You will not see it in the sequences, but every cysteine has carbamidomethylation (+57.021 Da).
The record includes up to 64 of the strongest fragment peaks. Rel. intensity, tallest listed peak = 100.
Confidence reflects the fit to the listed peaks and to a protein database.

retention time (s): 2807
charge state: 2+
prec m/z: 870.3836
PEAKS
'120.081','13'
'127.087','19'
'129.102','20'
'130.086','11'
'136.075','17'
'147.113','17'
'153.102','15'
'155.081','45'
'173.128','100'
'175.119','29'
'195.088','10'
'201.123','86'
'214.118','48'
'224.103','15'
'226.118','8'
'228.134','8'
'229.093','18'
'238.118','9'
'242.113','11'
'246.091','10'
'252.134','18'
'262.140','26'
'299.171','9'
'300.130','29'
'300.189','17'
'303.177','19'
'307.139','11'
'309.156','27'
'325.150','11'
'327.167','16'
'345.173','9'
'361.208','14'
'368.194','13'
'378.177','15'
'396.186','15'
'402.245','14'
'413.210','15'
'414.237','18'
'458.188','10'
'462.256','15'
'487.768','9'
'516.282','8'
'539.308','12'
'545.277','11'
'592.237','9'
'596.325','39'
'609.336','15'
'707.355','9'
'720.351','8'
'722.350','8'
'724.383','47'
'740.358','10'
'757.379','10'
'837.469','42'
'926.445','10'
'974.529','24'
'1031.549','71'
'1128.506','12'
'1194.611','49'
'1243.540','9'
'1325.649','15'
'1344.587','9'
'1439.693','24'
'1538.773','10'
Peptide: (+26.02)-AGPGSTDSDTTDFTVDK
How sure: 0.90
Intensity explained: 26% | Protein: Uncharacterized protein (TDE_2708, Q73J68) | Residues: 549-565 | Taxon: Treponema denticola
Marked peaks: 155.081 = b2 | 309.156 = b4 | 262.140 = y2 | 129.102 = y1-H2O | 127.087 = a2 | 252.134 = b3 | 147.113 = y1 | 462.256 = y4 | 224.103 = internal-PGS-H2O | 378.177 = b5-H2O | 396.186 = b5 | 361.208 = y3 | 120.081 = F immonium | 368.194 = a5 | 1128.506 = y10 | 242.113 = internal-PGS | 130.086 = y1-NH3 | 926.445 = y8 | 458.188 = internal-PGSTD | 1243.540 = y11 | 1344.587 = y12

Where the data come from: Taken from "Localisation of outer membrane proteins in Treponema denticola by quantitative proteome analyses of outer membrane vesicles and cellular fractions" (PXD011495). The sample was prepared from Treponema denticola ATCC 35405. Sample conditions: strain: ATCC 35405. The digest was prepared with trypsin. The peptides were measured on Q Exactive.